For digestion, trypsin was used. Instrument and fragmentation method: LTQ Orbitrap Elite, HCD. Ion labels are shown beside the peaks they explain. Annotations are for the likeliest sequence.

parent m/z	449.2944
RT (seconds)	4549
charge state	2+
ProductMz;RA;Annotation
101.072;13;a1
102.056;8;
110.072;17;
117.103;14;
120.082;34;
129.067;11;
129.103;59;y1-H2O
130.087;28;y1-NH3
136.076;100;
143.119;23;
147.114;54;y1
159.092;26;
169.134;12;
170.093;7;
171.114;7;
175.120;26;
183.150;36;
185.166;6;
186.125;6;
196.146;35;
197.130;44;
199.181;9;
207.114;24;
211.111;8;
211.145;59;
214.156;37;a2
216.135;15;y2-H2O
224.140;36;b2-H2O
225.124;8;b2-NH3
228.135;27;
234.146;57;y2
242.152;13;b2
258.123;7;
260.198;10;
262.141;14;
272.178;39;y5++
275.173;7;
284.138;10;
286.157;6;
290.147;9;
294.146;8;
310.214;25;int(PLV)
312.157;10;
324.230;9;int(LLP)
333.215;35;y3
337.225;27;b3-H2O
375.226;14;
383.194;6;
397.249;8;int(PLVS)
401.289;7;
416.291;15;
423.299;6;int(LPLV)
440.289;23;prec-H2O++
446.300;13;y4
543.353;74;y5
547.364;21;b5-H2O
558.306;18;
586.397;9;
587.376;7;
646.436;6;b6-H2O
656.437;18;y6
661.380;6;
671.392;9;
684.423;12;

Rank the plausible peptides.
  QLLPLVSK 0.99

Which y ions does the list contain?
y1, y2, y3, y4, y5 and y6.